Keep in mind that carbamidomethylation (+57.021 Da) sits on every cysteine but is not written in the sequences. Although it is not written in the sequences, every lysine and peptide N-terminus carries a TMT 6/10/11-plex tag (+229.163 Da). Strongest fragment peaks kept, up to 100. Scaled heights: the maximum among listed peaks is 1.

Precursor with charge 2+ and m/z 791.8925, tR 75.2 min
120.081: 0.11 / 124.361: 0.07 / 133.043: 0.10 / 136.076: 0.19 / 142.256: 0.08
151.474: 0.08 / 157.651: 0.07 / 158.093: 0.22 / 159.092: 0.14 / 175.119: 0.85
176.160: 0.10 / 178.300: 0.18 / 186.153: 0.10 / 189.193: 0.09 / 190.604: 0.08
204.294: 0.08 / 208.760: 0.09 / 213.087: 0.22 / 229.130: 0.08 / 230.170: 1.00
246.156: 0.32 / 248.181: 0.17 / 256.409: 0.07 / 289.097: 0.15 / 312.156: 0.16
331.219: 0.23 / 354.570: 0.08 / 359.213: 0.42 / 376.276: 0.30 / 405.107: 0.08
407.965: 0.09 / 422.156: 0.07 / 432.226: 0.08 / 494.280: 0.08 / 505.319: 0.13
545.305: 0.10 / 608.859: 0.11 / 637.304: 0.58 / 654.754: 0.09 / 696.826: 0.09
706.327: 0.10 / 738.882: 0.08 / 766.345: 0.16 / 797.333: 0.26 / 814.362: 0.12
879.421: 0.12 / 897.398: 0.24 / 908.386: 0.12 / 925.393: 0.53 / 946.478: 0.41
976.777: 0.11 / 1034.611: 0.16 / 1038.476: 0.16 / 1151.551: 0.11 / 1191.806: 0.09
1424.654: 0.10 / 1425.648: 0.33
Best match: EYDCQILQER (0.99)
Modifications: only the fixed ones
Elemental formula: C64[13C]4H108N17[15N]O23S
Calculated monoisotopic mass: 1581.7660 Da
Error: +2.8 ppm
Share of listed intensity explained: 54%
From protein: Janus kinase and microtubule interacting protein 2 (Jakmip2, D3YXK0)
Protein's organism: Mus musculus
Precursor neutral mass: 1581.770 Da
Annotated peaks:
230.170  whole tag
175.119  y1
637.304  b3
925.393  b5
359.213  b1
946.478  y7
797.333  b4
897.398  a5
331.219  a1
158.093  y1-NH3
136.076  imm Y
1038.476  b6
289.097  internal-CQ
1151.551  b7
545.305  y4
133.043  imm C(cam)
494.280  a2

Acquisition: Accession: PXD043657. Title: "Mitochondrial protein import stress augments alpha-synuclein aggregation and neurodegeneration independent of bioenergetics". This one is from Mus musculus. Sample conditions: material: spinal cord, Triton X-100 insoluble fraction; extract: 0.5% Triton X-100 insoluble fraction. Proteolysis was carried out with trypsin. Instrument: Orbitrap Fusion Lumos.